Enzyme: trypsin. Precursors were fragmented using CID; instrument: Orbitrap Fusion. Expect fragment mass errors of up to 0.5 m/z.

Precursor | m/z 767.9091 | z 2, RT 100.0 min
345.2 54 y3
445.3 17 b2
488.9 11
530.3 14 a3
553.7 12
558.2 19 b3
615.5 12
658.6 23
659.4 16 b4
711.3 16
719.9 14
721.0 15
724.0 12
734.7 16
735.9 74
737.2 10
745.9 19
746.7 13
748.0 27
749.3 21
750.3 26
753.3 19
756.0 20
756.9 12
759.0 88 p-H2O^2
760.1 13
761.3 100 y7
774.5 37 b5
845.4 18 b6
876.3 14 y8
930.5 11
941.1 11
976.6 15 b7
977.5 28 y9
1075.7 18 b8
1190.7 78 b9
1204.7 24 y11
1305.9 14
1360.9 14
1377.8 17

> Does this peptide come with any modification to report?
Yes, it carries a TMT 6/10/11-plex tag on the N-terminus.

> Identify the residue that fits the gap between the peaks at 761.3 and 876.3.
Difference 115.0, in line with aspartate (D) (residue mass 115.0).

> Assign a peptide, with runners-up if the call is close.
{"[TMT6plex]-TNITDAMVDVAR": 0.99}

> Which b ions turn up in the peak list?
b2, b3, b4, b5, b6, b7, b8 and b9.

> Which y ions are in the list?
y3, y7, y8, y9 and y11.

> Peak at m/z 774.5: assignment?
The ion observed at m/z 774.5 is b5. It represents the first 5 residues (TNITD), charge 1+.

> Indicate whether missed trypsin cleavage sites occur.
Zero.